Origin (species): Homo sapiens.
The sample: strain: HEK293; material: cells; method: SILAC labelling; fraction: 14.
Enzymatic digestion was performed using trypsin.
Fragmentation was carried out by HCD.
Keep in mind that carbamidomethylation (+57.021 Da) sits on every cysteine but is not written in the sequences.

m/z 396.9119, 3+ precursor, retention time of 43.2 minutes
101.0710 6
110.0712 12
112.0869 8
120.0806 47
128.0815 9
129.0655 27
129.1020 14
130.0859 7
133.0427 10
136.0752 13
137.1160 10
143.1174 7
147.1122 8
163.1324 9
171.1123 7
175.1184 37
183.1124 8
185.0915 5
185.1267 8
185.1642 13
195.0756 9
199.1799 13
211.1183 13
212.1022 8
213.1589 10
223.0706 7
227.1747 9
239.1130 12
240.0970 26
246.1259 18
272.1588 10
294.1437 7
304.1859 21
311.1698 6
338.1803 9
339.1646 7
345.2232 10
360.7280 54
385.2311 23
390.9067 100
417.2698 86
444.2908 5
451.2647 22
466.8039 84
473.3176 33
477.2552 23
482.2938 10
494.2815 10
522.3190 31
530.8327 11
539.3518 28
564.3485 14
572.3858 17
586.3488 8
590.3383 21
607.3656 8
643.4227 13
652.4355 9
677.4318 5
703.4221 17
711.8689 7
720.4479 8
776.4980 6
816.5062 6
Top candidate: QQVLLLYRR (very strong, 99%)
PTMs: none
Mass error: -0.0 ppm
Species: Homo sapiens
Neutral mass: 1187.714 Da
Residues whose order the peaks leave open: Y7-R8
Matched peaks: {"101.0710": "a1", "112.0869": "immonium R-NH3", "136.0752": "immonium Y", "175.1184": "y1", "185.1642": "internal VL-CO", "199.1799": "internal LL-CO", "213.1589": "internal VL", "227.1747": "internal LL", "239.1130": "b2-H2O", "240.0970": "b2-NH3", "304.1859": "y4++", "338.1803": "b3-H2O", "339.1646": "b3-NH3", "360.7280": "y5++", "390.9067": "prec-H2O+++", "417.2698": "y6++", "451.2647": "b4-H2O", "466.8039": "y7++", "477.2552": "y3-NH3", "494.2815": "y3", "522.3190": "y8-NH3++", "530.8327": "y8++", "564.3485": "b5-H2O", "590.3383": "y4-NH3", "607.3656": "y4", "677.4318": "b6-H2O", "703.4221": "y5-NH3", "720.4479": "y5", "816.5062": "y6-NH3"}